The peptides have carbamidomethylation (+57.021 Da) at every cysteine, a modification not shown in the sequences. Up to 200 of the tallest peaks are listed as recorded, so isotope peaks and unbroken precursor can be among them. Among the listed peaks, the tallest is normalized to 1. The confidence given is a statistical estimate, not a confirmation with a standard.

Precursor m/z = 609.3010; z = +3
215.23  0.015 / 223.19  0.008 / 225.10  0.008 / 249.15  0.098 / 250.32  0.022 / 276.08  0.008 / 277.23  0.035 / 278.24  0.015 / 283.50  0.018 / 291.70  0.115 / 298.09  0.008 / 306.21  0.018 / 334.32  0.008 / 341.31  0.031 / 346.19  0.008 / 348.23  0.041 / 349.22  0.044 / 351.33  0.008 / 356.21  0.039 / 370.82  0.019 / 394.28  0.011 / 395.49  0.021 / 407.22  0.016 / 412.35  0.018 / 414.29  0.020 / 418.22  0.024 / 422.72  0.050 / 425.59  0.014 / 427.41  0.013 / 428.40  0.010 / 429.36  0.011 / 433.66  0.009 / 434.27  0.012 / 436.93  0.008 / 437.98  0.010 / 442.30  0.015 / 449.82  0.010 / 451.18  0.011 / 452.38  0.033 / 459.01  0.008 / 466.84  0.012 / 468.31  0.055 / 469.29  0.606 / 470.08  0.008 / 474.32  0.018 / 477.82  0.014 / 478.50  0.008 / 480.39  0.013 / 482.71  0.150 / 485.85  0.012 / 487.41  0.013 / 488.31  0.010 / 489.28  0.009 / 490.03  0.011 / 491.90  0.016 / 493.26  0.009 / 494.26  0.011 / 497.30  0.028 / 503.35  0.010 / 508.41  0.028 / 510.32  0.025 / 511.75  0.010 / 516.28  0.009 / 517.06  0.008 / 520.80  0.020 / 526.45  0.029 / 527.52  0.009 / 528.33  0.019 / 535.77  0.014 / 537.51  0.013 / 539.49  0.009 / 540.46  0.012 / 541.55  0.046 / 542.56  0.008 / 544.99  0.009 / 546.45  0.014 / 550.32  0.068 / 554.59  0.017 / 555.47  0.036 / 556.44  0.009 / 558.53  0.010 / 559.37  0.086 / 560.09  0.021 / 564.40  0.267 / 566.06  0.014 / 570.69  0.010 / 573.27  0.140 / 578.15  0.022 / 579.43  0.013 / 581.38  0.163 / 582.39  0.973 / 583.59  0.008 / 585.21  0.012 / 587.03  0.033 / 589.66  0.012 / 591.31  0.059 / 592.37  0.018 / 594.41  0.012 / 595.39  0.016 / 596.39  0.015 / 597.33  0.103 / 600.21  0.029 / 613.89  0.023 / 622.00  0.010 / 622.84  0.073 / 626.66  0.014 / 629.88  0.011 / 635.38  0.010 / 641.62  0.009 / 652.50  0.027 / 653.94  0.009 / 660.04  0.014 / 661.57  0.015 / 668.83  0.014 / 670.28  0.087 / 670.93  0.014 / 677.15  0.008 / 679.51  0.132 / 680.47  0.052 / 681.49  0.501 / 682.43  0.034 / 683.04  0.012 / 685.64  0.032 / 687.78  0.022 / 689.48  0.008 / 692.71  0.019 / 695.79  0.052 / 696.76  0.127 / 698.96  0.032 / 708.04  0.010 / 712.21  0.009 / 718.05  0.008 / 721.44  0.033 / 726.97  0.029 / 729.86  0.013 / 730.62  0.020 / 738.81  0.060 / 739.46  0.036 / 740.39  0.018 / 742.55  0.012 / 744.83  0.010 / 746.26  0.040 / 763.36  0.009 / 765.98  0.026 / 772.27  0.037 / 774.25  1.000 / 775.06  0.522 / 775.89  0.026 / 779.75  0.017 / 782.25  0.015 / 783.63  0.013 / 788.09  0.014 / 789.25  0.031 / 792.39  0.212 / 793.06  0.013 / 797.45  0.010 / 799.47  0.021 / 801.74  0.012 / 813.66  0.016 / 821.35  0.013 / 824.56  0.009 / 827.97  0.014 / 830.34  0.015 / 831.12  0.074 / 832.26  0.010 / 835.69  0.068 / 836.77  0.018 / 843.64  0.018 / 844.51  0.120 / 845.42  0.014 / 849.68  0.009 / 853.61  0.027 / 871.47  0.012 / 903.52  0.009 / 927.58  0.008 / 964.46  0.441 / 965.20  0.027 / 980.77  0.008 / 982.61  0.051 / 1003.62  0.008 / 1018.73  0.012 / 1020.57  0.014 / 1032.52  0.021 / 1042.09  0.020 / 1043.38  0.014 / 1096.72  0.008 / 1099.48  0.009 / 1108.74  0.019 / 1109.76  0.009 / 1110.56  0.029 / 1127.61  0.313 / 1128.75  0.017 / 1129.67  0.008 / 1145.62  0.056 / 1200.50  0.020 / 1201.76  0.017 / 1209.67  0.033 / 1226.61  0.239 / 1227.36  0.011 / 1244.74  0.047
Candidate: EIMDHLNEYVIGQEK[Label:13C(6)15N(2)]
Estimated confidence: 99%
Theoretical neutral mass: 1824.8807 Da | Precursor mass error: +0.2 ppm | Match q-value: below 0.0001 | Species: Staphylococcus aureus | Neutral mass: 1824.881 Da | Order not fixed by the main ion series: E1-I2, D4-L6, G12-K15
Peak labels:
y5(2+)	291.70
b3-H2O	356.21
y4	469.29
b8-H2O(2+)	482.71
y5-H2O or b9-H2O(2+)	564.40
b9(2+)	573.27
y5	582.39
y5 13C	583.59
b10(2+)	622.84
b11-H2O(2+)	670.28
b11(2+)	679.51
y6	681.49
y6 13C	682.43
b6-H2O	721.44
y12(2+)	726.97
b6	739.46
b6 13C	740.39
y13(2+)	792.39
y7	844.51
y7 13C	845.42
b7	853.61
b8-H2O	964.46
b8	982.61
b9-H2O	1127.61
b9-H2O 13C	1128.75
b9	1145.62
b10-H2O	1226.61
b10	1244.74

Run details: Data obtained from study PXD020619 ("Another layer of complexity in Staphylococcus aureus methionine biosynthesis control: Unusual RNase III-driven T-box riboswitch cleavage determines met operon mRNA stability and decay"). The analysed material came from Staphylococcus aureus subsp. aureus str. Newman. Enzyme: trypsin. The fragments were produced by CID. Expect fragment mass errors of up to 0.5 m/z.